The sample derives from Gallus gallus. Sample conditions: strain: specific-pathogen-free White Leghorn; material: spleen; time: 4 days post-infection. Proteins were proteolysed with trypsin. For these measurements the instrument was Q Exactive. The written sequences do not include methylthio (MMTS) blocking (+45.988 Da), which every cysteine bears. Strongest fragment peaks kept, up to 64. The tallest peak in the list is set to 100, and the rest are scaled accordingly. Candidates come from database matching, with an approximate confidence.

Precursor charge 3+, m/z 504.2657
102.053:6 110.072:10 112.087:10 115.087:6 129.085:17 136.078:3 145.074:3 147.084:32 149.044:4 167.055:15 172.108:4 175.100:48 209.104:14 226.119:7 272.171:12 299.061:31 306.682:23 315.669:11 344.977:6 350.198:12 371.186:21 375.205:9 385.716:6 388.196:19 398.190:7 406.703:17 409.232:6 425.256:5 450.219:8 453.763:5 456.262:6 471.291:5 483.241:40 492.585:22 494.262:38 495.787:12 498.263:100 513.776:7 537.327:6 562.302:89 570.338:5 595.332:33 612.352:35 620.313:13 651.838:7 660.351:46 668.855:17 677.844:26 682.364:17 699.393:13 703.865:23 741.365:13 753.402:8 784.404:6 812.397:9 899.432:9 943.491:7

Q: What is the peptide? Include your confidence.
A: SSGRPQQASPSRPR, firm, 99%

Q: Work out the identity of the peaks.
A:
m/z 112.087: imm(R-NH3)
m/z 226.119: int PQ
m/z 272.171: y2
m/z 306.682: y5^2+
m/z 350.198: y6^2+
m/z 371.186: b7^2+
m/z 385.716: y7^2+
m/z 388.196: b4
m/z 398.190: b8-NH3^2+
m/z 406.703: b8^2+
m/z 450.219: b9^2+
m/z 498.263: p-H2O^3+
m/z 513.776: y9^2+
m/z 562.302: y10^2+
m/z 595.332: y5-NH3
m/z 612.352: y5
m/z 620.313: b12^2+
m/z 660.351: y12-NH3^2+
m/z 682.364: y6-NH3
m/z 699.393: y6
m/z 703.865: y13-NH3^2+
m/z 741.365: b7
m/z 753.402: y7-NH3
m/z 784.404: a8
m/z 812.397: b8
m/z 899.432: b9

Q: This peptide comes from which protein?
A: LEM domain-containing protein 2 (LEMD2, A0A8V1AFN1), residues 59 to 72.

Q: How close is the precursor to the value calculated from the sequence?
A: Computed m/z 504.2660, giving -0.5 ppm error.